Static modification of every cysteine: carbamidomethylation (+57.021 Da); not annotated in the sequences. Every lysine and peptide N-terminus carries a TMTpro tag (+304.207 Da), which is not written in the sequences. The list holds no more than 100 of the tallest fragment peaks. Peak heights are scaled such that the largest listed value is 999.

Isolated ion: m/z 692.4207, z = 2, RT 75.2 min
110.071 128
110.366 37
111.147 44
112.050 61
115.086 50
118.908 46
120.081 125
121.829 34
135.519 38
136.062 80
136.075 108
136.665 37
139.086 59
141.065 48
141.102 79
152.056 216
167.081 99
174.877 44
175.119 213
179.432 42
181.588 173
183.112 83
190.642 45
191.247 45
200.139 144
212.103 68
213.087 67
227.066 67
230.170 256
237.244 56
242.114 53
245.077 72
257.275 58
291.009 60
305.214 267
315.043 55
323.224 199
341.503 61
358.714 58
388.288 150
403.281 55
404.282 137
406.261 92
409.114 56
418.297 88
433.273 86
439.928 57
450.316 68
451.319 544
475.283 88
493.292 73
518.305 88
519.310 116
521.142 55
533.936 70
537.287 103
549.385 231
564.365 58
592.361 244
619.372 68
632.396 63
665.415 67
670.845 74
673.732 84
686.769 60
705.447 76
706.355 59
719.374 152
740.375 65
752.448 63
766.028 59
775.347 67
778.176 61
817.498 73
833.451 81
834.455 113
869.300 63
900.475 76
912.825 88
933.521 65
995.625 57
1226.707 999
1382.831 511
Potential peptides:
- VDISDVK: 0.90
Mods: only the fixed ones
Precursor error: +0.2 ppm
Protein match: Large ribosomal subunit protein eL6 (Rpl6, P47911)
Protein positions: 209-215
Neutral mass: 1382.827 Da
Stretches of unproven order: none
Annotated peaks: 305.21 = tag ion; 404.28 = b(1); 433.27 = y(5)++; 451.32 = y(1); 519.31 = b(2); 632.40 = b(3); 665.42 = y(3); 752.45 = y(4); 834.46 = b(5); 933.52 = b(6)

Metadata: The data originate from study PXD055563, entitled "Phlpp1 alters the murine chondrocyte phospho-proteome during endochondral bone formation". Biological source: Mus musculus. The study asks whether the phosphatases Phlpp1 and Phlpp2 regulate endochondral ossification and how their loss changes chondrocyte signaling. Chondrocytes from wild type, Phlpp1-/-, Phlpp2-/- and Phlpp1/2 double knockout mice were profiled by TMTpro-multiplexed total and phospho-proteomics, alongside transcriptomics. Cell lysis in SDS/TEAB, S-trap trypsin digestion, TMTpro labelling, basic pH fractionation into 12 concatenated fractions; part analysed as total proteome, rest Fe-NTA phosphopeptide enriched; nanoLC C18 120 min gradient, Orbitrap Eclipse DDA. Sample details: material: chondrocytes; extract: phosphopeptide enriched (Fe-NTA); fraction: 03. For digestion, trypsin was used.